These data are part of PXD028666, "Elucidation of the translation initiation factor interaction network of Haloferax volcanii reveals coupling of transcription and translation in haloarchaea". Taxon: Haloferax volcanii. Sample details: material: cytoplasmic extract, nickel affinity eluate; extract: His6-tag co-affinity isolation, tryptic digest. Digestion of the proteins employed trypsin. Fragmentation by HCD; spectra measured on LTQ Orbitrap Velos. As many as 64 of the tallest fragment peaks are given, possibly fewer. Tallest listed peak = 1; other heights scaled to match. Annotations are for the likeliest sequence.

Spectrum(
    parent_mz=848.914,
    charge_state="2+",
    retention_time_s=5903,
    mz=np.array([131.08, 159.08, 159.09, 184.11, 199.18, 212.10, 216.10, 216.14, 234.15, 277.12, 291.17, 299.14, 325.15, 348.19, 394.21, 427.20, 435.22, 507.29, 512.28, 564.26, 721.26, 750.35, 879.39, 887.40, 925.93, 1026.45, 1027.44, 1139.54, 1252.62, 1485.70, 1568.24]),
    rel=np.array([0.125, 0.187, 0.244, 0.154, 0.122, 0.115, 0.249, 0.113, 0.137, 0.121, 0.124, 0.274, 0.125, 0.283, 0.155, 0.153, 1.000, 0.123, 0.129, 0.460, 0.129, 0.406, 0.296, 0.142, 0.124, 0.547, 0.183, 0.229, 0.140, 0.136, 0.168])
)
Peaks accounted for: 234.15 -> y2 +SK, 291.17 -> y3 +G, 348.19 -> y4 +G, 435.22 -> y5 +S, 564.26 -> y6 +E, 750.35 -> y7 +W, 879.39 -> y8 +E, 1026.45 -> y9 +F, 1139.54 -> y10 +L, 1252.62 -> y11 +L, 216.14 -> y2-18, 212.10 -> b3-18, 427.20 -> b6-18, 131.08 -> int. TG-28, 159.08 -> int. TG, 216.10 -> int. TGG, 277.12 -> int. FE, 159.09 -> imm(W), 1027.44 -> y9+i
Sequence: GATGGTLLFEWESGGSK
Probability: 99%
Alternative assignments: none in contention
Mods: none
Elemental formula: C75H113N19O26
Intensity explained: 74%